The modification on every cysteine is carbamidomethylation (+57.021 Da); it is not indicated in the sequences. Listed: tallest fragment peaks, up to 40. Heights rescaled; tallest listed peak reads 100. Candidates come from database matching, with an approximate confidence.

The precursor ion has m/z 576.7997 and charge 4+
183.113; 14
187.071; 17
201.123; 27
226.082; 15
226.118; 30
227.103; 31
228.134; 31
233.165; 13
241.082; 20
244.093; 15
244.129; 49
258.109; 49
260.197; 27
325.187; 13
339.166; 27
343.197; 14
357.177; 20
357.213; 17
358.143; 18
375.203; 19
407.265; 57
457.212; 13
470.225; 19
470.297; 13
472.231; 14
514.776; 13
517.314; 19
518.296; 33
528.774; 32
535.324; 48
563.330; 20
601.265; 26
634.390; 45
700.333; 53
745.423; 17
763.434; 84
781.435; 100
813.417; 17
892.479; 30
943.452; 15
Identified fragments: 226.08 is NE-H2O internal | 226.12 is b2-H2O+ | 227.10 is b2-NH3+ | 228.13 is IN internal | 244.09 is NE internal | 244.13 is b2+ | 260.20 is y2+ | 339.17 is INE-H2O internal | 343.20 is VKD internal | 357.18 is INE internal | 357.21 is KDI internal | 358.14 is PEM internal | 375.20 is VQF internal | 407.27 is y3+ | 457.21 is PEMV internal | 470.23 is b4+ | 470.30 is KDII internal | 472.23 is b8++ | 517.31 is y4-H2O+ | 518.30 is y4-NH3+ | 528.77 is b9++ | 535.32 is y4+ | 601.27 is b5+ | 634.39 is y5+ | 700.33 is b6+ | 745.42 is y6-H2O+ | 763.43 is y6+ | 892.48 is y7+ | 943.45 is b8+
Assignment: KDPEMVKDIINEEEVQFLK (0.99)
Elemental formula: C102H166N24O34S; Theoretical neutral mass: 2303.1719 Da; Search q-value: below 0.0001; Protein: Alanine--tRNA ligase (AARS, A0A8C4ETP0); Observed mass: 2303.170 Da

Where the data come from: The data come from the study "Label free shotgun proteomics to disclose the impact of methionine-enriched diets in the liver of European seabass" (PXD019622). The sample was obtained from Dicentrarchus labrax. Recorded for this sample: material: liver; time: 85 days of feeding. The peptides result from digestion with trypsin. For these measurements the instrument was Q Exactive.